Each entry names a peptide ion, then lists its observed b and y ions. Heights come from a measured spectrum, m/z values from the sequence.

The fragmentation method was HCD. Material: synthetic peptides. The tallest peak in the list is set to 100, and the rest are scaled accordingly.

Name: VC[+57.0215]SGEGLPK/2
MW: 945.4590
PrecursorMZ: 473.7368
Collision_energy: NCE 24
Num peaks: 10
147.113 3 y1
244.166 23 y2
260.106 46 b2
347.138 3 b3
414.271 5 y4
424.203 42 y8(2+)
600.335 11 y6
687.367 100 y7
703.308 3 b7
847.398 37 y8

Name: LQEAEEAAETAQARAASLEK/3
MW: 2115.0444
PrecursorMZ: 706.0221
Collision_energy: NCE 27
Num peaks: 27
147.113 4 y1
242.150 33 b2
276.155 2 y2
371.193 11 b3
389.239 1 y3
442.230 3 b4
476.271 2 y4
522.793 2 y10(2+)
571.272 1 b5
573.317 4 y11(2+)
618.346 1 y6
637.839 7 y12(2+)
673.357 15 y13(2+)
708.876 20 y14(2+)
773.397 23 y15(2+)
837.918 26 y16(2+)
845.484 1 y8
873.437 39 y17(2+)
937.958 100 y18(2+)
973.543 2 y9
1001.987 4 y19(2+)
1044.580 2 y10
1145.627 3 y11
1274.670 3 y12
1345.707 2 y13
1416.744 1 y14
1545.787 1 y15

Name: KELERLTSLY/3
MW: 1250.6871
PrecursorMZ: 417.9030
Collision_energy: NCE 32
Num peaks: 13
182.081 100 y1
258.145 3 b2
295.165 3 y2
328.690 4 b5(2+)
371.229 8 b3
376.719 2 y6(2+)
385.232 3 b6(2+)
435.756 10 b7(2+)
479.272 18 b8(2+)
656.373 6 b5
769.457 3 b6
870.504 3 b7
957.536 13 b8

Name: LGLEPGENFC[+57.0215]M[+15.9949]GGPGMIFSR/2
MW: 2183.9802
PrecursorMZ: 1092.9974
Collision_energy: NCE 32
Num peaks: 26
171.113 13 b2
175.119 14 y1
262.151 23 y2
284.197 22 b3
409.219 39 y3
413.239 9 b4
510.292 1 b5
522.303 25 y4
567.314 2 b6
614.767 2 y11(2+)
653.344 6 y5
696.356 3 b7
710.365 3 y6
807.418 33 y7
864.440 22 y8
886.881 100 y16(2+)
921.461 41 y9
951.403 2 y17(2+)
957.468 3 b9
1068.496 12 y10
1228.527 22 y11
1375.596 9 y12
1489.638 11 y13
1618.681 2 y14
1675.703 4 y15
1772.755 20 y16

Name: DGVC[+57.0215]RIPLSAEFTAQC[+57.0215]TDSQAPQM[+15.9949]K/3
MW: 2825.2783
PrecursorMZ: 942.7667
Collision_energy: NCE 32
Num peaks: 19
147.113 5 y1
294.148 19 y2
499.758 7 b9(2+)
519.260 100 y4
535.277 8 b10(2+)
588.256 16 b5
590.297 23 y5
599.798 8 b11(2+)
673.332 12 b12(2+)
701.340 37 b6
805.387 11 y7
879.377 8 y15(2+)
911.477 21 b8
998.509 9 b9
1021.462 12 y9
1069.546 23 b10
1198.589 37 b11
1345.657 13 b12
1446.705 10 b13

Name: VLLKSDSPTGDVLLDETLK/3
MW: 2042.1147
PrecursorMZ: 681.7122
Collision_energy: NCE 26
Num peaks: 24
147.113 10 y1
213.160 27 b2
326.244 3 b3
361.245 4 y3
416.245 2 y7(2+)
420.745 3 b8(2+)
490.287 9 y4
557.293 42 b11(2+)
602.327 12 y11(2+)
605.314 42 y5
606.827 19 b12(2+)
663.369 13 b13(2+)
718.398 74 y6
743.430 21 b7
831.482 100 y7
915.988 19 y17(2+)
930.551 12 y8
941.530 5 b9
972.530 5 y18(2+)
1045.578 10 y9
1102.599 18 y10
1113.579 44 b11
1203.647 4 y11
1212.647 16 b12